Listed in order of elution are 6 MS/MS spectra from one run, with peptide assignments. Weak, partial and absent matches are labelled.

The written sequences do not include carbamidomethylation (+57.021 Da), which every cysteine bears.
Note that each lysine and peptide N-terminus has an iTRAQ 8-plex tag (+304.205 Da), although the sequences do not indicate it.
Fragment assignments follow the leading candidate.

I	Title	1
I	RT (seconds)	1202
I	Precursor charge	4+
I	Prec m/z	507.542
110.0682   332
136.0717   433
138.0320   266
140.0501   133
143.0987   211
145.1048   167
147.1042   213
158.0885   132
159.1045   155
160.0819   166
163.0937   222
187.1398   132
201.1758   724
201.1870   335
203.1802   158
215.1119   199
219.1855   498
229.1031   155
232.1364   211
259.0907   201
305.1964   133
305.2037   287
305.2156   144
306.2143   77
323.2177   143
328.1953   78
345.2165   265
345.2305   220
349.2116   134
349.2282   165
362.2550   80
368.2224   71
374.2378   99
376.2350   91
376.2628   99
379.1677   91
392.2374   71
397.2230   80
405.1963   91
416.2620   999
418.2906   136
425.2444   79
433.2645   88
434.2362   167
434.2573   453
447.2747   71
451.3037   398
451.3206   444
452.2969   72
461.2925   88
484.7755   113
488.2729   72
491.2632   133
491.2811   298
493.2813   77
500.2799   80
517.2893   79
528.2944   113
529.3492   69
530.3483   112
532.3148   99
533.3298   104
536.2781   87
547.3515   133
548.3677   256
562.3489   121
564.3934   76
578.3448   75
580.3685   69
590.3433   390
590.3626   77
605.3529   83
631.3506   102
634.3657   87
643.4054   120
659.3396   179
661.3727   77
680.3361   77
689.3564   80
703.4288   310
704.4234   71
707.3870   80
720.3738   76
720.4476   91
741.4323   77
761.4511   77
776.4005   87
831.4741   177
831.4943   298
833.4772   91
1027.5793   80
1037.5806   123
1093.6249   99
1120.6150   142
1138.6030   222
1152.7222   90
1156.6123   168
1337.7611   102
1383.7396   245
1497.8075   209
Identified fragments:
- y2-NH3, 215.1119
- y2, 232.1364
- tag ion, 305.2156
- y3-NH3, 328.1953
- y3, 345.2305
- y4, 416.2620
- b1, 434.2573
- b6^2+, 484.7755
- b2, 491.2811
- b7^2+, 528.2944
- y5, 529.3492
- y5 isotope, 530.3483
- a3, 562.3489
- b3, 590.3433
- b4, 703.4288
- b5, 831.4943
- b7-H2O, 1037.5806
- b8-H2O, 1138.6030
- b8, 1156.6123
- b10, 1383.7396
- b11, 1497.8075
Candidate peptides:
1. EGVIQHSTINNLAIGR picked at isotope +1 (probable, 85%)
2. EGVIQHSTINN(deam)LAIGR (unlikely, 5%)
3. EGVIQHSTIN(deam)NLAIGR (unlikely, 5%)
A deamidated peptide is hard to tell from a heavier isotope of the unmodified one.
Measured neutral mass: 2026.139 Da (M+1 peak)

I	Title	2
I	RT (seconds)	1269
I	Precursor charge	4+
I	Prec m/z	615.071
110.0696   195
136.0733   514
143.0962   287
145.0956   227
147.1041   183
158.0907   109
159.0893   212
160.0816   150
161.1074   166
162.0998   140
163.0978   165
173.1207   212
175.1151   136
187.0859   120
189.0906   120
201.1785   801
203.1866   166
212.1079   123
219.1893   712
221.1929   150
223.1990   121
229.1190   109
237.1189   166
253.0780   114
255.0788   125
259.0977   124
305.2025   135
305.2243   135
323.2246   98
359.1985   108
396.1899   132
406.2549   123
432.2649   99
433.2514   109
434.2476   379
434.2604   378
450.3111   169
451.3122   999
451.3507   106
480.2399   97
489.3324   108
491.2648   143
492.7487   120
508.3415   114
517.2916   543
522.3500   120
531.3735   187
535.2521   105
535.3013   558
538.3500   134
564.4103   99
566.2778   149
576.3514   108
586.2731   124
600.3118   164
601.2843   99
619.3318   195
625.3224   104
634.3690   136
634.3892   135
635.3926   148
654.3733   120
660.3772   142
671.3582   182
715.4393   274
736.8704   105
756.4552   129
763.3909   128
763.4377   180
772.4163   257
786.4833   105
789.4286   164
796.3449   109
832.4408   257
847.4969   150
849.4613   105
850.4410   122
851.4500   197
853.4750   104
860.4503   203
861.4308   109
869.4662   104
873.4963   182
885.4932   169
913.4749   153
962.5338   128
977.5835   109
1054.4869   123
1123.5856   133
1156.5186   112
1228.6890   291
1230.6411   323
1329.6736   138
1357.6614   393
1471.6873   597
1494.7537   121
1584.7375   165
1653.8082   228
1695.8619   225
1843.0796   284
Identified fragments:
- immonium Y, 136.0733
- a1, 406.2549
- b1, 434.2604
- y1, 451.3122
- b2-H2O, 517.2916
- b2, 535.3013
- b3, 634.3690
- y3, 715.4393
- b5-H2O, 832.4408
- b5, 850.4410
- y5, 873.4963
- y8, 1228.6890
- b9, 1357.6614
- b10, 1471.6873
- y10, 1494.7537
- b11, 1584.7375
- b12-H2O, 1653.8082
Candidate peptides:
1. ETVESIDEQNLSATYK + a sodium ion in place of a proton (+21.982 Da) (site open) (probable, 90%)
Source protein: Bet v I/Major latex protein domain-containing protein (Ahy_B08g090263, A0A444XZU4)
Residues: 86-101
Measured neutral mass: 2456.255 Da

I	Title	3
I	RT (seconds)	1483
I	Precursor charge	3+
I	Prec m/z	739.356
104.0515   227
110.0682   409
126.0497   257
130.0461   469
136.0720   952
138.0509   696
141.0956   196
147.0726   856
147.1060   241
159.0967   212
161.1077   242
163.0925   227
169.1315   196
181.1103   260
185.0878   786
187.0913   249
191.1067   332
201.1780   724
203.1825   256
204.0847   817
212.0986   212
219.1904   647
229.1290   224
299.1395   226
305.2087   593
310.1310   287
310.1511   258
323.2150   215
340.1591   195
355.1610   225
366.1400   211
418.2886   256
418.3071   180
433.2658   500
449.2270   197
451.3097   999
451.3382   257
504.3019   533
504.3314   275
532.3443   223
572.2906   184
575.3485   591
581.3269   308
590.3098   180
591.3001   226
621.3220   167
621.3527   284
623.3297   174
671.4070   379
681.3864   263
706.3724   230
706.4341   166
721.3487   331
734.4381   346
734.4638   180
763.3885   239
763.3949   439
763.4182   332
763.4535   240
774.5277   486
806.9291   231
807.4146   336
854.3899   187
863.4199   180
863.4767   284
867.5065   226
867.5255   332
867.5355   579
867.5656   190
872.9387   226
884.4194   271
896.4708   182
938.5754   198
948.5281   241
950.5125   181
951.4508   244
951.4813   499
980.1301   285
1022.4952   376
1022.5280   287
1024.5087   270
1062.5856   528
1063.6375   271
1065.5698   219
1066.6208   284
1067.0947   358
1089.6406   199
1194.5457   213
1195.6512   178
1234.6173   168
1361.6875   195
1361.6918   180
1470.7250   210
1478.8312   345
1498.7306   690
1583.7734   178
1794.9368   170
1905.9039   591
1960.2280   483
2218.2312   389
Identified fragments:
- immonium M, 104.0515
- b1, 433.2658
- b2, 504.3019
- b3, 575.3485
- b4, 706.3724
- b5, 763.4182
- y6, 854.3899
- b14-NH3^2+, 863.4199
- b7, 951.4813
- b8, 1022.4952
- b11, 1361.6875
- a12, 1470.7250
- b12, 1498.7306
- b15, 1905.9039
Candidate peptides:
1. QAAMGMGAPNQHLMYYQ picked at isotope +1 (possible, 60%)
2. QAAMGMGAPN(deam)QHLMYYQ (unlikely, 30%)
3. QAAMGMGAPNQ(deam)HLMYYQ (unlikely, 5%)
A deamidated peptide is hard to tell from a heavier isotope of the unmodified one.
Measured neutral mass: 2215.046 Da (M+1 peak)

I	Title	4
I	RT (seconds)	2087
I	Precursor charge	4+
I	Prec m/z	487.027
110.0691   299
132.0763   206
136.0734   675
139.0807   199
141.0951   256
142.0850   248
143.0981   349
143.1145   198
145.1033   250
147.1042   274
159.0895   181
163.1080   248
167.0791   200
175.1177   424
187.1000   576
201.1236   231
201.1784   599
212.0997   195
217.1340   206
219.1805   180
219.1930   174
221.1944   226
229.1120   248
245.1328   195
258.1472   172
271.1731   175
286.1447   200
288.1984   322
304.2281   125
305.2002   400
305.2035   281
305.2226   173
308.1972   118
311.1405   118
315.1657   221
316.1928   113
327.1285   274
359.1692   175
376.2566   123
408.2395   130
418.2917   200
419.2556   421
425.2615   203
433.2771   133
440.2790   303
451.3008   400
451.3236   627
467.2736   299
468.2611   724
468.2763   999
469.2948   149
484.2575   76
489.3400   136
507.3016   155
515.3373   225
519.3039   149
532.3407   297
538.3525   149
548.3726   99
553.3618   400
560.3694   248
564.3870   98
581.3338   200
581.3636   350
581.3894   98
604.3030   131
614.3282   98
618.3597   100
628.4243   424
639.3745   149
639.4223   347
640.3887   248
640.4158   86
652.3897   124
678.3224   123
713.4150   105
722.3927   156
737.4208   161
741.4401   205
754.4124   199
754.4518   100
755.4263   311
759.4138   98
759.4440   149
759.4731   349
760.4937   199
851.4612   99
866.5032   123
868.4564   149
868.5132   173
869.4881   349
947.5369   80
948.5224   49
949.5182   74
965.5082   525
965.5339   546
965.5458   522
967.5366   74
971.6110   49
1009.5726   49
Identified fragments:
- immonium H, 110.0691
- immonium Y, 136.0734
- y1, 175.1177
- y2-NH3, 271.1731
- y2, 288.1984
- int PND, 327.1285
- y3-NH3, 408.2395
- y3, 425.2615
- a1, 440.2790
- b1, 468.2763
- y4, 538.3525
- a2, 553.3618
- b2, 581.3636
- int PNDTIH, 678.3224
- y6, 754.4124
- b5, 866.5032
- y7, 868.4564
- y8, 965.5082
Candidate peptides:
1. YLLDGLPNDTIHIR picked at isotope +1 (confident, 99%)
Measured neutral mass: 1944.079 Da (M+1 peak)

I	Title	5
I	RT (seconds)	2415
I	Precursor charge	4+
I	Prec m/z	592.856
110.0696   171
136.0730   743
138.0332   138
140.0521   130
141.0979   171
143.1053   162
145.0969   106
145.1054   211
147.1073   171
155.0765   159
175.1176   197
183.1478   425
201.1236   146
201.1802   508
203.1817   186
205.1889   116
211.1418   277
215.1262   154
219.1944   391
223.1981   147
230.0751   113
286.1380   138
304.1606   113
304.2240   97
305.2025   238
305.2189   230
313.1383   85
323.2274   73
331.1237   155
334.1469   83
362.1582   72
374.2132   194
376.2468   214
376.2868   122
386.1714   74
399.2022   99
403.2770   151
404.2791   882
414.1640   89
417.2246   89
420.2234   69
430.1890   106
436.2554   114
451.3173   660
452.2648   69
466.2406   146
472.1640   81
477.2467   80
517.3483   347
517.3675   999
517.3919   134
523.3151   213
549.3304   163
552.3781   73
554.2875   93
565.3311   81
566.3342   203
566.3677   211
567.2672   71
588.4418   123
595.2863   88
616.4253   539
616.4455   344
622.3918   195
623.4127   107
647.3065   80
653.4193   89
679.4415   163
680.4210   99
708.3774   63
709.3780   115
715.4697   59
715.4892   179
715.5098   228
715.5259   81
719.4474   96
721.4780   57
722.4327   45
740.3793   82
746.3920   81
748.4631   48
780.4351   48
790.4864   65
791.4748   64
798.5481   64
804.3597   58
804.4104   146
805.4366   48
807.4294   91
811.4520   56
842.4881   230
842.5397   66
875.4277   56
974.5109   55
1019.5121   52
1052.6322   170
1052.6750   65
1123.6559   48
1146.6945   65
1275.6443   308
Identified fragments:
- immonium Y, 136.0730
- int TNN(deam), 331.1237
- a1, 376.2868
- b1, 404.2791
- int VTNN(deam), 430.1890
- y1, 451.3173
- b2, 517.3675
- y2, 566.3342
- a3, 588.4418
- b3, 616.4253
- y3, 679.4415
- b4, 715.5098
- b5-H2O, 798.5481
- y4, 842.4881
- y6, 1052.6322
- y7, 1123.6559
Candidate peptides:
1. VLVVTNN(deam)TVAPLYLDK (possible, 45%)
2. VLVVTN(deam)NTVAPLYLDK (unlikely, 35%)
3. VLVVTNNTVAPLYLDK picked at isotope +1 (unlikely, 5%)
A deamidated peptide is hard to tell from a heavier isotope of the unmodified one.
Source protein: 3-dehydroquinate synthase, chloroplastic (Ahy_Scaffold1g107126, A0A444WUN5)
Residues: 113-128
Measured neutral mass: 2367.395 Da

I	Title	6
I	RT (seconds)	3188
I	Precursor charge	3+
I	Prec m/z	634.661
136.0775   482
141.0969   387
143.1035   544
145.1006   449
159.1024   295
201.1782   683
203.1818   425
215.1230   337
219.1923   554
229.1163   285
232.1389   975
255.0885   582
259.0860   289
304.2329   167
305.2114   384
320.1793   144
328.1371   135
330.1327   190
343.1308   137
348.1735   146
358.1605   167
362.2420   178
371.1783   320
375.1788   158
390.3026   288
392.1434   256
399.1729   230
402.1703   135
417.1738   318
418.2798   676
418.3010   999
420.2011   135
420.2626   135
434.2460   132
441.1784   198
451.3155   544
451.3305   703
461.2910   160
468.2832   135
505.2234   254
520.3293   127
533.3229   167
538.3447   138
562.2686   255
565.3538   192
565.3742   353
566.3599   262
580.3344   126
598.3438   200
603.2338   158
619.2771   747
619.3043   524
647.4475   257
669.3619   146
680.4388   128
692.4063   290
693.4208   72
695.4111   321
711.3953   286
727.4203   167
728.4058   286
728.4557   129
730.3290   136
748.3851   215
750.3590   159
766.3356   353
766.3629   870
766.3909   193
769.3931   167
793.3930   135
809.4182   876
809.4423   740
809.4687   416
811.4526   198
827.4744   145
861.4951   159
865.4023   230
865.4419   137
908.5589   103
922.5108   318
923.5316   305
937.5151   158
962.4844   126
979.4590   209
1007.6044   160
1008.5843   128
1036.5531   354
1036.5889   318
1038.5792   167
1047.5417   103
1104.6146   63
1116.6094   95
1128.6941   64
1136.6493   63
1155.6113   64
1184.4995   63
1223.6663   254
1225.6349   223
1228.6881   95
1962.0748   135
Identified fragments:
- y2, 232.1389
- tag ion, 305.2114
- int EDL, 358.1605
- a1, 390.3026
- int FED, 392.1434
- b1, 418.3010
- int FEDL, 505.2234
- y5, 562.2686
- b2, 565.3742
- y6, 619.2771
- y7, 766.3356
- b4, 809.4423
- y8, 865.4023
- b5, 922.5108
- y9, 979.4590
- b6, 1036.5531
Candidate peptides:
1. LFEDLNVFGNTDGR picked at isotope +1 (confident, 99%)
Measured neutral mass: 1900.961 Da (M+1 peak)

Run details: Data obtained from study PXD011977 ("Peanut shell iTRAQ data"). Source organism: Arachis hypogaea. Recorded for this sample: run type: fraction series; material: shell; extract: high-pH reversed-phase peptide fraction; itraq channels: mixed treatment conditions. Proteolytic enzyme: trypsin. Note that the instrument was TripleTOF 5600.